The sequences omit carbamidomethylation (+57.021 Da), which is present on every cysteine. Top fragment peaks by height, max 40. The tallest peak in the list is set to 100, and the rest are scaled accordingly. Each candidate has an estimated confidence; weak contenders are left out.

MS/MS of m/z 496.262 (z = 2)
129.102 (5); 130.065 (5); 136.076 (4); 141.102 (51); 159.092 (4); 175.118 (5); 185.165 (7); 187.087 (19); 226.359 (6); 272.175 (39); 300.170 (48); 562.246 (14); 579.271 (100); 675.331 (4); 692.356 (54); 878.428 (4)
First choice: LWLPFCR
Est. probability: 0.99
Modifications: only the fixed ones; Calculated monoisotopic mass: 990.5109 Da; Intensity explained: 74%; Backbone bonds with an ion: 4 of 6; Protein match: Uncharacterized protein (A0A3Q7HCE6); Residues whose order the peaks leave open: P4-C6
Peaks accounted for:
159.092 Imm-W
175.118 y1
272.175 a2
300.170 b2
562.246 y4-NH3
579.271 y4
675.331 y5-NH3
692.356 y5
878.428 y6

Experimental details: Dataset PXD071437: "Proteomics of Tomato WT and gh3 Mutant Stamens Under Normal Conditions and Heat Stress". Species of origin: Solanum lycopersicum. Proteomes of tomato Micro-Tom wild type and gh3 mutant stamens are compared. Stamens from 10 mm buds were sampled under normal conditions and after 5 days of heat stress. The design tests genotype and heat effects. Sample conditions: strain: Micro-Tom; material: stamens from 10 mm floral buds. The proteins had been digested by trypsin. Acquisition was done on Q Exactive.